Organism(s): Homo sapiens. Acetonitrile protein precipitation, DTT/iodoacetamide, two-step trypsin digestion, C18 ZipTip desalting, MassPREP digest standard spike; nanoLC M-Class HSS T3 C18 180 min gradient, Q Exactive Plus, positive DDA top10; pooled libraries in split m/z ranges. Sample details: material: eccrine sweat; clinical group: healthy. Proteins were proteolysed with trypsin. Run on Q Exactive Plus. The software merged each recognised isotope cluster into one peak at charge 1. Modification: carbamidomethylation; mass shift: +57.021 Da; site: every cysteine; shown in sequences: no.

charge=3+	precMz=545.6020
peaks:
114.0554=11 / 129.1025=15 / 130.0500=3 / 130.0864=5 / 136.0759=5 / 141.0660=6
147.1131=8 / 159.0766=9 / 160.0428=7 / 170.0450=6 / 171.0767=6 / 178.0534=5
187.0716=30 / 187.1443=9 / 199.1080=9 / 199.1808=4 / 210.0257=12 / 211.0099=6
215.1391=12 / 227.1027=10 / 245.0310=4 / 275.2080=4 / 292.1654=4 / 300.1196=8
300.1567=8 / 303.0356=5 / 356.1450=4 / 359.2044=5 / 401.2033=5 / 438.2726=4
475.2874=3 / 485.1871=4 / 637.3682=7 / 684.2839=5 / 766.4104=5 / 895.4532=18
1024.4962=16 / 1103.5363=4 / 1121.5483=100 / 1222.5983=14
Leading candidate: [+42.0106]-AGELTPEEEAQYKK, 99%
PTMs: acetylation on the N-terminus
Calculated mass: 1633.7835 Da
Intensity explained: 84%
Cleavages seen: 12 of 13
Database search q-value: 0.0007
Species: Homo sapiens
Order taken from the database: A10-Q11
Annotation: b1 at 114.06, y1-H2O at 129.10, y1-NH3 at 130.09, imm. Y at 136.08, y1 at 147.11, internal GE-CO at 159.08, b2 at 171.08, internal GE at 187.07, internal LT-CO at 187.14, internal TP at 199.11, internal LT at 215.14, internal PE at 227.10, y2 at 275.21, internal YK at 292.17, b3 at 300.12, internal GEL at 300.16, internal PEE at 356.15, internal GELT at 401.20, y3 at 438.27, internal PEEE at 485.19, y5 at 637.37, internal PEEEAQ at 684.28, y6 at 766.41, y7 at 895.45, y8 at 1024.50, y9-H2O at 1103.54, y9 at 1121.55, y10 at 1222.60